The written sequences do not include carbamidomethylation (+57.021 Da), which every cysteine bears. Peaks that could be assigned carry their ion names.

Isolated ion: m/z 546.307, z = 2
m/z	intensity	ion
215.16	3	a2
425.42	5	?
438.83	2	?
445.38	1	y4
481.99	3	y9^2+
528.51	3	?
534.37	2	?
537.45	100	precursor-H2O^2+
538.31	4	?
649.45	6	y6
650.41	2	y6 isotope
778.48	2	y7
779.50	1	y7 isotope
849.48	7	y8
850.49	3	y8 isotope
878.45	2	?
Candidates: {"EIAEGFLGKK": "high"}
PTMs: none | Molecular formula: C50H82N12O15 | Calculated mass: 1090.6023 Da | Cleavages seen: 5 of 9 | Precursor neutral mass: 1090.599 Da | Order taken from the database: G5-F6, L7-K10

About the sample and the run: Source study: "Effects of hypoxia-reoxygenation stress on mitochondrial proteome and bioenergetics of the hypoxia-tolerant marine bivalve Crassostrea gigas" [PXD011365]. The sample was sourced from Magallana gigas. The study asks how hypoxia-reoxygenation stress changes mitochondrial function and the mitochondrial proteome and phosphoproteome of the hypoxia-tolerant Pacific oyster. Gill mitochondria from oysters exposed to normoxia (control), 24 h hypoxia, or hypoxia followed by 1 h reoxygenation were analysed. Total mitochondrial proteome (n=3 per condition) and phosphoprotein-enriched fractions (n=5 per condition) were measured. Conditions of this sample: material: gill mitochondria; extract: phosphoprotein-enriched mitochondrial proteins. Protein digestion was performed with trypsin. Fragment masses are of low resolution, good to about 0.5 m/z.